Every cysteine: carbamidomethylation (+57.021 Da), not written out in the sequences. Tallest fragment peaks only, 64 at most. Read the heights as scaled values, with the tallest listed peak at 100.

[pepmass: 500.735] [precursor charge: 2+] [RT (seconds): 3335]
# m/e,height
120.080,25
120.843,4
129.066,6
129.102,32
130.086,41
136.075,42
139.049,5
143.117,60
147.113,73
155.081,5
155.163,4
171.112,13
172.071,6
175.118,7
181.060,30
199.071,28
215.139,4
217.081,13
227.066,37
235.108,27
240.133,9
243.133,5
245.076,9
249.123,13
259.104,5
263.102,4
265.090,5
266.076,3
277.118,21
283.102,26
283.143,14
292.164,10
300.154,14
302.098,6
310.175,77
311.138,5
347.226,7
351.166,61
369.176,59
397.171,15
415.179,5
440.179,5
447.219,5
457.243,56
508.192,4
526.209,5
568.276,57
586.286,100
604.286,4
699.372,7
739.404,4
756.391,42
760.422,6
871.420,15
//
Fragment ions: y1+ +K = 147.113 | y2+ +Y = 310.175 | y3+ +F = 457.243 | y4+ +E = 586.286 | y5+ +I = 699.372 | y6+ +G = 756.391 | y7+ +D = 871.420 | b2+ +ED = 245.076 | b3+ +G = 302.098 | b4+ +I = 415.179 | y1-H2O+ = 129.102 | y1-NH3+ = 130.086 | y2-H2O+ = 292.164 | y4-H2O+ = 568.276 | b2-H2O+ = 227.066 | b4-H2O+ = 397.171 | b5-H2O+ = 526.209 | a2+ = 217.081 | int(GI-CO) = 143.117 | int(GI) = 171.112 | int(IE-CO) = 215.139 | int(IE) = 243.133 | int(EF-CO) = 249.123 | int(EF) = 277.118 | int(FY-CO) = 283.143 | int(GIE) = 300.154 | int(FY) = 311.138 | int(EFY) = 440.179 | int(GIEF) = 447.219 | Imm-F = 120.080 | Imm-Y = 136.075
Assignment: EDGIEFYK
Reliability: 99%
Chemical formula: C46H65N9O16; Calculated mass: 999.4549 Da; Explained intensity: 72%; Cleavages seen: 7 of 7; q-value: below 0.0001; Protein's organism: Homo sapiens; Precursor neutral mass: 999.455 Da; Peptide ends: one end was not made by the enzyme; Residues the ladder does not order: none

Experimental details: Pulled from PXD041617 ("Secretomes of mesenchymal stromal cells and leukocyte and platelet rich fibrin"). The sample was taken from Homo sapiens. Sample conditions: material: L-PRF conditioned medium; extract: conditioned medium, 3 kDa ultrafiltration. The sample was digested using trypsin. The instrument in this experiment was LTQ Orbitrap Elite; ions were fragmented by HCD.